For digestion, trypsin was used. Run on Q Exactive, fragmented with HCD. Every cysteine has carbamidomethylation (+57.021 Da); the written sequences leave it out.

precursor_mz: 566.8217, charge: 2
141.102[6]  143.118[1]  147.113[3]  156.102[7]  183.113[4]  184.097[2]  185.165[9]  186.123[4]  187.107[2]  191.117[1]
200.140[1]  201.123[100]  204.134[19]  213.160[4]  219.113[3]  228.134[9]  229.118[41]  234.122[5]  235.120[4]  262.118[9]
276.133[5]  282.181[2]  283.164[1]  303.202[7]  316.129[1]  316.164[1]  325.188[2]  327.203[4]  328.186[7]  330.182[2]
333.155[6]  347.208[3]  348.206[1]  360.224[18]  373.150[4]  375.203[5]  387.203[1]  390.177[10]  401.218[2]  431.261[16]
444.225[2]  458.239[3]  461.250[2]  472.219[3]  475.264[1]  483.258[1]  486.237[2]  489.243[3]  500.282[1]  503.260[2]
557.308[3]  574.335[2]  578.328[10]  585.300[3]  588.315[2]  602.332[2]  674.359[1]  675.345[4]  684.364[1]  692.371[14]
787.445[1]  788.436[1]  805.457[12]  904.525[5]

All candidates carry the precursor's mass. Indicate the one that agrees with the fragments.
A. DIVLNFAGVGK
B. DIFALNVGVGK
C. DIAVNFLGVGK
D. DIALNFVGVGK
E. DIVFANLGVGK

A, peptide DIVLNFAGVGK.

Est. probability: 0.99
Explained peaks:
m/z 201.123: a2+
m/z 229.118: b2+
m/z 204.134: y2+
m/z 360.224: y4+
m/z 431.261: y5+
m/z 692.371: y7+
m/z 805.457: y8+
m/z 390.177: int. NFAG
m/z 578.328: y6+
m/z 185.165: int. IV-CO
m/z 262.118: int. NF
m/z 228.134: int. LN
m/z 328.186: b3+
m/z 303.202: y3+
m/z 333.155: int. NFA
m/z 904.525: y9+
m/z 375.203: int. LNF
m/z 234.122: int. NF-CO
m/z 276.133: int. FAG
m/z 327.203: int. VLN
m/z 186.123: y2-H2O+
m/z 213.160: int. IV
m/z 675.345: y7-NH3+
m/z 147.113: y1+
m/z 219.113: int. FA
m/z 187.107: y2-NH3+
m/z 788.436: y8-NH3+
m/z 191.117: int. FA-CO
m/z 200.140: int. LN-CO